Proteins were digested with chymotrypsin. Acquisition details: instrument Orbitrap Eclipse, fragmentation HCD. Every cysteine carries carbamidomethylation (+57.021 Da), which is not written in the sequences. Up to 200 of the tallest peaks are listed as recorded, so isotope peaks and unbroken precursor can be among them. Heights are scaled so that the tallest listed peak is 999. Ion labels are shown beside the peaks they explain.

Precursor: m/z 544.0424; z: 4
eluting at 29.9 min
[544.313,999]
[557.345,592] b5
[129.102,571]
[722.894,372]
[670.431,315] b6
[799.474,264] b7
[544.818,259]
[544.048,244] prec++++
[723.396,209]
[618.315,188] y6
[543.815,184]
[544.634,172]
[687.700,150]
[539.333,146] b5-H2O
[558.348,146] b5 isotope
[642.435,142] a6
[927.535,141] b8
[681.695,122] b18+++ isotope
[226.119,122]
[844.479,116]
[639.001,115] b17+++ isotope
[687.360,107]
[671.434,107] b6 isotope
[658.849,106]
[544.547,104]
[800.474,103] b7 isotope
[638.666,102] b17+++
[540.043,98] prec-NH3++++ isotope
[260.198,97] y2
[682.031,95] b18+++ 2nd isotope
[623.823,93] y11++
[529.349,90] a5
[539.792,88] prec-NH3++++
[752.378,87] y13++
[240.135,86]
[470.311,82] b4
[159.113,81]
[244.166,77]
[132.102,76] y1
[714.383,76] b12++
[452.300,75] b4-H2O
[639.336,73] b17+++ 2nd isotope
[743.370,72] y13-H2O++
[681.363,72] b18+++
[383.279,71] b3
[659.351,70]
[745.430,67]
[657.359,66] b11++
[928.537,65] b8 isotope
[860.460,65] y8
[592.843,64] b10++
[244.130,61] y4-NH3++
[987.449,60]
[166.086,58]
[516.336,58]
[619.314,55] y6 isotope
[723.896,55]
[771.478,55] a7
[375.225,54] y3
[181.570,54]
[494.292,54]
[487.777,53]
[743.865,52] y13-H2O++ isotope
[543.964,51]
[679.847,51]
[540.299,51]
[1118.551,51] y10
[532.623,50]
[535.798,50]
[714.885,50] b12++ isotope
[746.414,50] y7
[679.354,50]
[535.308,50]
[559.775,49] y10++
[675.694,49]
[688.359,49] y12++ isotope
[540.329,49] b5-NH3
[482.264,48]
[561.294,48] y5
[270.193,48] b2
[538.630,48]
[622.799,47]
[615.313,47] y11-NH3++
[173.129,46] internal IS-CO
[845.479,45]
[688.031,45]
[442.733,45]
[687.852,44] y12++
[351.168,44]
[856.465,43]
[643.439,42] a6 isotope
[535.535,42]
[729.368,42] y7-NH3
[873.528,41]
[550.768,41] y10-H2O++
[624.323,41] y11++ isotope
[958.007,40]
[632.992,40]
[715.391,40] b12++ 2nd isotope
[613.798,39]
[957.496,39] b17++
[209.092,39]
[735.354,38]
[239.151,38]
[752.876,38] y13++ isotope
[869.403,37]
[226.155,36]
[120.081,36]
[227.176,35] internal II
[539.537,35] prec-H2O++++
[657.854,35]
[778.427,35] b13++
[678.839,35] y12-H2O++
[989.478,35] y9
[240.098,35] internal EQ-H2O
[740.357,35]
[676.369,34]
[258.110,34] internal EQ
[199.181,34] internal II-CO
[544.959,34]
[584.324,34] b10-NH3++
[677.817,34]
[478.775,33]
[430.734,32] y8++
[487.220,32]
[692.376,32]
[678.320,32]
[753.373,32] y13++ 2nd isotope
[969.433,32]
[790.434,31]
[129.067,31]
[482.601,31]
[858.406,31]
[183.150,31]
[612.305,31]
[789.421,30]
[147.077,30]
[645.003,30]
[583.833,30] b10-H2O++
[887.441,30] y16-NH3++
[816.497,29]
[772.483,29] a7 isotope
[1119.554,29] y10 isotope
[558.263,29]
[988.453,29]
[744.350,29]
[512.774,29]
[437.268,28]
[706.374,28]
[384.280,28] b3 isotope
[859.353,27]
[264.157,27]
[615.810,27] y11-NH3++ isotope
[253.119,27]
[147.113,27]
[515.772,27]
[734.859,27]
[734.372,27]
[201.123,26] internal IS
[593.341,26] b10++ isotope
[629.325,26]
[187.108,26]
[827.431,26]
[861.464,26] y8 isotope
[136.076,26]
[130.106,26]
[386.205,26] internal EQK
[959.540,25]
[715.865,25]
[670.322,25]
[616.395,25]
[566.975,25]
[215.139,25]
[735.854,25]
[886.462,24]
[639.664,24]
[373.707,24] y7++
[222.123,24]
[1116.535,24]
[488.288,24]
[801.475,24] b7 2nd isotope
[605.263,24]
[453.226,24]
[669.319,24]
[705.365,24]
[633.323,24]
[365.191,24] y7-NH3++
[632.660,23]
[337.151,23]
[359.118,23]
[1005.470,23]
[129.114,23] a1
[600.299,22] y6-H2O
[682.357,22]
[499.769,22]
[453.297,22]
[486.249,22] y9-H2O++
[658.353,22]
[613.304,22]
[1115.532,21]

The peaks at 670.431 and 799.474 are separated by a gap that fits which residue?
The residue matching the gap of 129.043 is glutamate (E), residue mass 129.043.

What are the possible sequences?
RIISSIEQKEENKGGEDKL (99%)

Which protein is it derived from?
14-3-3 protein epsilon (YWHAE, P62258), residues 61 to 79.

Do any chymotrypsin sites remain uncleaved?
No site was missed.

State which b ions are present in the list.
b2, b3, b4, b5, b6, b7, b8, b10, b11, b12, b13, b17 and b18.